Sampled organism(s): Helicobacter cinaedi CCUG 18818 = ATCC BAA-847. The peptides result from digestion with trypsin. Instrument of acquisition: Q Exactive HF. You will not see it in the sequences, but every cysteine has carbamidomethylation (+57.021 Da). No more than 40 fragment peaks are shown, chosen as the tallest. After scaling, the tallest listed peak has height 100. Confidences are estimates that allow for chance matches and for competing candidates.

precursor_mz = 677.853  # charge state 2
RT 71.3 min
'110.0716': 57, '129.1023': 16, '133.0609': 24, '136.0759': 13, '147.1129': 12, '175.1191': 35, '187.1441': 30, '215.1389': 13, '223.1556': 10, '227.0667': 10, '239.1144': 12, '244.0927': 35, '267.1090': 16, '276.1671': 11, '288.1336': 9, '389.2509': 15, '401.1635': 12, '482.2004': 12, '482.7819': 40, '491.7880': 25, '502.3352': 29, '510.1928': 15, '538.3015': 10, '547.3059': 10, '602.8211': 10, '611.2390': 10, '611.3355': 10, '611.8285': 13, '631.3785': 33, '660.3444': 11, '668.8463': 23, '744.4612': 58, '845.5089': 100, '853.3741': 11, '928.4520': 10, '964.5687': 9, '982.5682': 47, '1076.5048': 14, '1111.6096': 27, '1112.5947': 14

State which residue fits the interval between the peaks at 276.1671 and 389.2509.
The gap is 113.0838, which matches leucine or isoleucine (L/I), residue mass 113.0841.

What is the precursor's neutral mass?
1353.691 Da, found by subtracting 1.00728 from the m/z and multiplying the difference by 2.

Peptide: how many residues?
11 amino acid residues.

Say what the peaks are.
175.1191 (y1 +R), 276.1671 (y2 +T), 389.2509 (y3 +L), 502.3352 (y4 +I), 631.3785 (y5 +E), 744.4612 (y6 +L), 845.5089 (y7 +T), 982.5682 (y8 +H), 491.7880 (y8^2+), 1111.6096 (y9 +E), 244.0927 (b2 +DQ), 510.1928 (b4 +EH), 611.2390 (b5 +T), 853.3741 (b7 +LE), 482.7819 (y8-H2O^2+), 547.3059 (y9-H2O^2+), 611.3355 (y10-H2O^2+), 611.8285 (y10-NH3^2+), 227.0667 (b2-NH3), 482.2004 (a4), 668.8463 (p-H2O^2+), 187.1441 (int TL-CO), 215.1389 (int TL), 239.1144 (int HT), 267.1090 (int EH), 110.0716 (imm. H)

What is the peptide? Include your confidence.
DQEHTLEILTR (0.99)

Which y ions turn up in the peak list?
y1, y2, y3, y4, y5, y6, y7, y8 and y9.